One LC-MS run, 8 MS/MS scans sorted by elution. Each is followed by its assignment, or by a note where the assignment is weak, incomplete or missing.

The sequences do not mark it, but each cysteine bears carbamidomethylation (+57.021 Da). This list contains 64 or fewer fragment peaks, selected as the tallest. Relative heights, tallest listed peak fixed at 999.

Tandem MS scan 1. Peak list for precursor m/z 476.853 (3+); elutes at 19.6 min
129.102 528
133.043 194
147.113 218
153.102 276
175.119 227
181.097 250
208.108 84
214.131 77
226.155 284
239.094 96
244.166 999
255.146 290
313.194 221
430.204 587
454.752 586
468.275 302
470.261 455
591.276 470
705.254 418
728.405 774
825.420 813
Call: GRSECDSS[Phospho]PEPK [85%]; GRSECDS[Phospho]SPEPK [10%]
The peaks do not settle the modification site.
Explained intensity: 41%
Cleavages seen: 5 of 11
Matched peaks (best match): 147.113 [y1]; 244.166 [y2]; 470.261 [y4]; 214.131 [b2]; 430.204 [b4]; 129.102 [y1-H2O]; 226.155 [y2-H2O]; 133.043 [immonium C(cam)]

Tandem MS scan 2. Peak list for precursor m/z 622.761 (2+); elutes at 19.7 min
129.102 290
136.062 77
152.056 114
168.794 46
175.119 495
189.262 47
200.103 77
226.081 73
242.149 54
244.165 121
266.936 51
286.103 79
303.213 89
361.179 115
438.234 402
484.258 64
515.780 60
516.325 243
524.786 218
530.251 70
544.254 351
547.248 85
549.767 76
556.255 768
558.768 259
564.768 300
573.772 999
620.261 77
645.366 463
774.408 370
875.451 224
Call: SS[Phospho]DTEENVKR [70%]; S[Phospho]SDTEENVKR [30%]
The peaks do not settle the modification site.
Matched peaks (best match): 175.119 [y1]; 303.213 [y2]; 516.325 [y4]; 645.366 [y5]; 774.408 [y6]; 875.451 [y7]; 438.234 [y7^2]; 530.251 [y9-H3PO4^2]; 573.772 [parent-H3PO4^2]

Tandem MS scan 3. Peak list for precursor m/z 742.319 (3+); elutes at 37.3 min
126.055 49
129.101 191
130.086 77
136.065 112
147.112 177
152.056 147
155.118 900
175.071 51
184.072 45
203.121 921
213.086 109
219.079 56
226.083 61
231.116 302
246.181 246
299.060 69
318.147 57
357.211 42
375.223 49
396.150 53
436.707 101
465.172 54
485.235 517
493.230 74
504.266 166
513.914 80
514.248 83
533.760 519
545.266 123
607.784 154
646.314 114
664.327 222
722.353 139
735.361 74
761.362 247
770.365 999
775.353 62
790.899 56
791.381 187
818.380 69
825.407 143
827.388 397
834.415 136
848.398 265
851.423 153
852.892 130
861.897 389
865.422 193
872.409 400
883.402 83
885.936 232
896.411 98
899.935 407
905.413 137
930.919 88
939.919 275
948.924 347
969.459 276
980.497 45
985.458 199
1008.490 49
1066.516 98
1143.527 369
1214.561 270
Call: VMSSS[Phospho]NPDLAGTHSAADEEVK [75%]; VMSS[Phospho]SNPDLAGTHSAADEEVK [20%]
The peaks do not settle the modification site.
Matched peaks (best match): 147.112 [y1]; 246.181 [y2]; 375.223 [y3]; 504.266 [y4]; 761.362 [y7]; 848.398 [y8]; 985.458 [y9]; 493.230 [y9^2]; 1143.527 [y11]; 1214.561 [y12]; 607.784 [y12^2]; 664.327 [y13^2]; 770.365 [y15^2]; 827.388 [y16^2]; 231.116 [b2]; 318.147 [b3]; 129.101 [y1-H2O]; 130.086 [y1-NH3]; 357.211 [y3-H2O]; 818.380 [y16-H2O^2]; 861.897 [y17-H3PO4^2]; 905.413 [y18-H3PO4^2]; 948.924 [y19-H3PO4^2]; 203.121 [a2]; 175.071 [SS internal]; 213.086 [PD internal]; 219.079 [MS internal]

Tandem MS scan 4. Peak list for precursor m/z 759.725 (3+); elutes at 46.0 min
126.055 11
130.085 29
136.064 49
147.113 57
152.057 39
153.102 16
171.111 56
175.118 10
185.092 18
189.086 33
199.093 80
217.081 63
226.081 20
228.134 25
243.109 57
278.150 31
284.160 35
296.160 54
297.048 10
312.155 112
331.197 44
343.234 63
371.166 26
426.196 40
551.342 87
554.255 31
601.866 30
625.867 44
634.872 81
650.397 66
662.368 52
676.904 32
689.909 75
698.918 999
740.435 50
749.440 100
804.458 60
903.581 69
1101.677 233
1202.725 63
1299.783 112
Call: S[Phospho]EINQQTPPTPTPRPPLPVK [80%]; SEINQQT[Phospho]PPTPTPRPPLPVK [15%]
The peaks do not settle the modification site.
Matched peaks (best match): 147.113 [y1]; 343.234 [y3]; 903.581 [y8]; 1101.677 [y10]; 551.342 [y10^2]; 1202.725 [y11]; 601.866 [y11^2]; 1299.783 [y12]; 650.397 [y12^2]; 698.918 [y13^2]; 749.440 [y14^2]; 297.048 [b2]; 130.085 [y1-NH3]; 689.909 [y13-H2O^2]; 740.435 [y14-H2O^2]; 312.155 [b3-H3PO4]; 426.196 [b4-H3PO4]; 554.255 [b5-H3PO4]; 228.134 [IN internal]; 243.109 [NQ internal]; 278.150 [TPP-H2O internal]; 296.160 [TPP internal]; 371.166 [NQQ internal]

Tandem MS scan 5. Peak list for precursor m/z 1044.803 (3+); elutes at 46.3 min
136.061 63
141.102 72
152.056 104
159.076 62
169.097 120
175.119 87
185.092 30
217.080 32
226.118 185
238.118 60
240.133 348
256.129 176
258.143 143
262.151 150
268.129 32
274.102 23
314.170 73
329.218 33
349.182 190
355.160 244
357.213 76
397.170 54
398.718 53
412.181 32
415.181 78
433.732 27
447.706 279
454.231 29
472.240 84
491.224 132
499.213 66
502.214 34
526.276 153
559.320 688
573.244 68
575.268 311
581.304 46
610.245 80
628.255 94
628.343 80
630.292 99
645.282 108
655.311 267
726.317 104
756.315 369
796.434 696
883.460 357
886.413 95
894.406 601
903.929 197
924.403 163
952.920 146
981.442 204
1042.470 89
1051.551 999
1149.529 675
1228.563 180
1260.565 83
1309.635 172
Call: ASVVDPSTESSPAPQEGSEQPASPAS[Phospho]PLSSR [90%]
Explained intensity: 85%
Cleavages seen: 14 of 30
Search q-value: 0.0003
Matched peaks: 175.119 [y1]; 262.151 [y2]; 349.182 [y3]; 559.320 [y5]; 726.317 [y6]; 894.406 [y8]; 447.706 [y8^2]; 981.442 [y9]; 491.224 [y9^2]; 1149.529 [y11]; 575.268 [y11^2]; 952.920 [y18^2]; 159.076 [b2]; 258.143 [b3]; 357.213 [b4]; 472.240 [b5]; 886.413 [b9]; 1228.563 [b13]; 628.343 [y6-H3PO4]; 796.434 [y8-H3PO4]; 398.718 [y8-H3PO4^2]; 883.460 [y9-H3PO4]; 1051.551 [y11-H3PO4]; 526.276 [y11-H3PO4^2]; 1260.565 [y12-NH3]; 630.292 [y12-H2O^2]; 903.929 [y18-H3PO4^2]; 240.133 [b3-H2O]; 454.231 [b5-H2O]; 1042.470 [b11-H2O]; 329.218 [a4]; 141.102 [PA-CO internal]; 169.097 [PA internal]; 185.092 [PS internal]; 217.080 [ES internal]; 226.118 [PQ internal]; 238.118 [SPA-H2O internal]; 256.129 [SPA internal]; 274.102 [EGS internal]; 314.170 [VVD internal]; 355.160 [PQE internal]; 412.181 [PQEG internal]; 415.181 [PSTE internal]; 499.213 [PQEGS internal]; 502.214 [PSTES internal]; 628.255 [PQEGSE internal]

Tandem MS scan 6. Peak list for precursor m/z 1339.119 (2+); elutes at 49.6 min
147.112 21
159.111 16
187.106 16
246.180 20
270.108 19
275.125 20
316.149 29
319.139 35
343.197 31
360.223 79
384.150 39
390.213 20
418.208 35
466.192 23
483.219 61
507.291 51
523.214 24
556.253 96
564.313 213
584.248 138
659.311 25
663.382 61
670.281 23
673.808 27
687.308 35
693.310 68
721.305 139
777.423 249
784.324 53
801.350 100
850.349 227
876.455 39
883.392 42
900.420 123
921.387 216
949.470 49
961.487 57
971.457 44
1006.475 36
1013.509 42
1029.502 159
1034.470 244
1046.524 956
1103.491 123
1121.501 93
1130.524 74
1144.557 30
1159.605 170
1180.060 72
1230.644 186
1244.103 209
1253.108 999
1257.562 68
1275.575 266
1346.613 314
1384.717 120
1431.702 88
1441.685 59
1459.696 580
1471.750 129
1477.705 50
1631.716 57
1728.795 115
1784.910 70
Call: LMYEHNLQRTACNMTYGSFGGVK [90%]
Explained intensity: 3%
Cleavages seen: 4 of 22
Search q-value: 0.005
Matched peaks: 147.112 [y1]; 246.180 [y2]; 360.223 [y4]; 507.291 [y5]; 343.197 [y4-NH3]

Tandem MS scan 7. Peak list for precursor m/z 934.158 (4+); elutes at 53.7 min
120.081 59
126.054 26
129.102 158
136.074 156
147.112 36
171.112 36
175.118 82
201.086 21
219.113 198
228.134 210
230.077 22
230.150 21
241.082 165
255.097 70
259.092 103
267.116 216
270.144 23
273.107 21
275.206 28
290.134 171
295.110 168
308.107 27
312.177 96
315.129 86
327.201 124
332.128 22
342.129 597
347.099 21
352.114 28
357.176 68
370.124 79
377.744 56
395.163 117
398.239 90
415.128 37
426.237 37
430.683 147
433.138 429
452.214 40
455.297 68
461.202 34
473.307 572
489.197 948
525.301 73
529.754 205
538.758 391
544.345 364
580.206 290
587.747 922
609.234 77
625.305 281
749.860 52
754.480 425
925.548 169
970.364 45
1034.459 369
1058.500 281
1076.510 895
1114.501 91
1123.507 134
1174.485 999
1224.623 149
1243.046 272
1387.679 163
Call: YMAENPTAGVVQEEEEDNLEYDS[Phospho]DGNPIAPTKK [90%]
Explained intensity: 32%
Cleavages seen: 9 of 32
Matched peaks: 147.112 [y1]; 275.206 [y2]; 473.307 [y4]; 544.345 [y5]; 754.480 [y7]; 377.744 [y7^2]; 925.548 [y9]; 295.110 [b2]; 609.234 [b5]; 1034.459 [b10]; 129.102 [y1-H2O]; 455.297 [y4-H2O]; 1224.623 [y12-H3PO4]; 1387.679 [y13-H3PO4]; 267.116 [a2]; 228.134 [AGV internal]; 270.144 [PTA internal]; 315.129 [AEN internal]; 327.201 [VVQ internal]; 332.128 [MAE internal]; 357.176 [VQE internal]; 398.239 [APTK internal]; 426.237 [PTAGV internal]; 525.301 [PTAGVV internal]; 136.074 [immonium Y]

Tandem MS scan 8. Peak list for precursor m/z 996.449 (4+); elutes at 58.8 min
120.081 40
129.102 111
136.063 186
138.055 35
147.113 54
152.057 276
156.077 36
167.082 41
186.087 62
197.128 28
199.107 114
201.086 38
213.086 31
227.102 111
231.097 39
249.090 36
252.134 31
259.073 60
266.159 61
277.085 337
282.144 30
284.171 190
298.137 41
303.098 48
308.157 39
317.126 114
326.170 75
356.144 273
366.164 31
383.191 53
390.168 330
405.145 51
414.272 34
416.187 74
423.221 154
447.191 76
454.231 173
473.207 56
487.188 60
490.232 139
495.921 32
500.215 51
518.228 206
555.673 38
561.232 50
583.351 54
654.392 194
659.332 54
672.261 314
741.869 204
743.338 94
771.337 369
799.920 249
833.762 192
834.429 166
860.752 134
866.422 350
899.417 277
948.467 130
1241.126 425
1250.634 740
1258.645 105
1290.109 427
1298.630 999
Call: M[Oxidation]ELGAPEEMGQVPPLDS[Phospho]RPSS[Phospho]PALYFTHDASLVHK [50%]; M[Oxidation]ELGAPEEMGQVPPLDSRPS[Phospho]S[Phospho]PALYFTHDASLVHK [35%]
The peaks do not settle the modification site.
Matched peaks (best match): 147.113 [y1]; 284.171 [y2]; 583.351 [y5]; 654.392 [y6]; 659.332 [y11^2]; 799.920 [y14^2]; 277.085 [b2]; 390.168 [b3]; 447.191 [b4]; 518.228 [b5]; 129.102 [y1-H2O]; 266.159 [y2-H2O]; 834.429 [y15-H3PO4^2]; 213.086 [b2-CH4SO]; 259.073 [b2-H2O]; 326.170 [b3-CH4SO]; 383.191 [b4-CH4SO]; 454.231 [b5-CH4SO]; 500.215 [b5-H2O]; 249.090 [a2]; 490.232 [a5]; 298.137 [APE internal]; 317.126 [MGQ internal]; 356.144 [PEE internal]; 423.221 [PPLD internal]; 487.188 [PEEM internal]; 672.261 [PEEMGQ internal]; 120.081 [immonium F]

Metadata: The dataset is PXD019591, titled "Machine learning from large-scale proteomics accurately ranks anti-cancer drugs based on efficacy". Sample species: Homo sapiens. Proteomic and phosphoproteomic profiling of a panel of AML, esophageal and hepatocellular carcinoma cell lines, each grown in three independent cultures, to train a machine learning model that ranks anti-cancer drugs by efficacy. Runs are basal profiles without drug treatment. Experimental condition: material: cancer cell line. Digested with trypsin. Spectrometer: Q Exactive Plus.